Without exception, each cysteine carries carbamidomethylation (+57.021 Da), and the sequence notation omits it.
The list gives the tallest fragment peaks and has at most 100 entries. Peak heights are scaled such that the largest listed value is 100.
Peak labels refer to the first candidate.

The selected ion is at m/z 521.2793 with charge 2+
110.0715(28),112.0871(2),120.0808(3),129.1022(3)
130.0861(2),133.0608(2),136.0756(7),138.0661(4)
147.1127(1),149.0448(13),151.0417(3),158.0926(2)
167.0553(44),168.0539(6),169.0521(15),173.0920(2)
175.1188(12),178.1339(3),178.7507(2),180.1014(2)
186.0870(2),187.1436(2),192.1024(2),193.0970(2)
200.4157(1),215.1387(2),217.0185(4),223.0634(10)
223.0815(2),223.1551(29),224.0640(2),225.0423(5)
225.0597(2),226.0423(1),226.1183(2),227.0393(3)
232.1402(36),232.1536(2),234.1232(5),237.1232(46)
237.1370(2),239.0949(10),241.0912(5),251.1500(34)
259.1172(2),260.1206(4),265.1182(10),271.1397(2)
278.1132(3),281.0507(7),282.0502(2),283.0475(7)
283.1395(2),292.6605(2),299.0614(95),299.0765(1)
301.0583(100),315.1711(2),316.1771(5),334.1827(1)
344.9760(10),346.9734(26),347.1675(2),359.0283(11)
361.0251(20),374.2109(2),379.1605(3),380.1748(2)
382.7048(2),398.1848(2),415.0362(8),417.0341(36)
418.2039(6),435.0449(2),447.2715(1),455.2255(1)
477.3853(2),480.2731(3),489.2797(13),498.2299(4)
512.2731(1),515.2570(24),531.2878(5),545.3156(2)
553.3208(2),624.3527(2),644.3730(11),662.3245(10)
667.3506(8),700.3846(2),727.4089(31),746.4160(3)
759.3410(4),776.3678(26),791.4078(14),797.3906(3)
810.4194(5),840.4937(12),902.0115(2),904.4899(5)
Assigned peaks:
- 175.12: y1
- 232.14: y2
- 347.17: y3
- 418.20: y4
- 531.29: y5
- 644.37: y6
- 791.41: y7
- 904.49: y8
- 251.15: b2
- 398.18: b3
- 624.35: b5
- 810.42: b7
- 158.09: y1-NH3
- 727.41: y7-CH4SO
- 840.49: y8-CH4SO
- 380.17: b3-H2O
- 447.27: b4-CH4SO
- 746.42: b7-CH4SO
- 223.16: a2
- 489.28: precursor-CH4SO++
- 512.27: precursor-H2O++
- 374.21: int. LM[+15.9949]L
- 110.07: immonium H
- 112.09: immonium R-NH3
Top hit: HLM[+15.9949]LLADGR
Probability correct: 0.99
Other contenders: nothing close
Elemental formula: C44H76N14O13S | Calculated mass: 1040.5437 Da | Matched intensity: 28% | Cleavages seen: 8 of 8 | Measured neutral mass: 1040.544 Da
Probably mixed in: TYNFPQDR, 2+, precursor 520.74. Ions: b2 265.12, b3 379.16, y4 515.26, y5 662.32, y6 776.37

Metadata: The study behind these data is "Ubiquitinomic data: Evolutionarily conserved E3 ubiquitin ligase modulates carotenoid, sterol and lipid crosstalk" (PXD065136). The biological source of the sample is Phaffia rhodozyma. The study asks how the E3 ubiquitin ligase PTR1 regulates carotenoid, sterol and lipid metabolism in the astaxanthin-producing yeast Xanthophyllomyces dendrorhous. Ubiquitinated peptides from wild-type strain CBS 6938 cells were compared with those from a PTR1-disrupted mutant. Experimental condition: strain: CBS 6938; material: cells; time: 12 h culture; extract: K-ε-GG ubiquitin remnant peptide enrichment. The proteins had been digested by trypsin. Fragmentation by HCD; spectra measured on Q Exactive HF-X.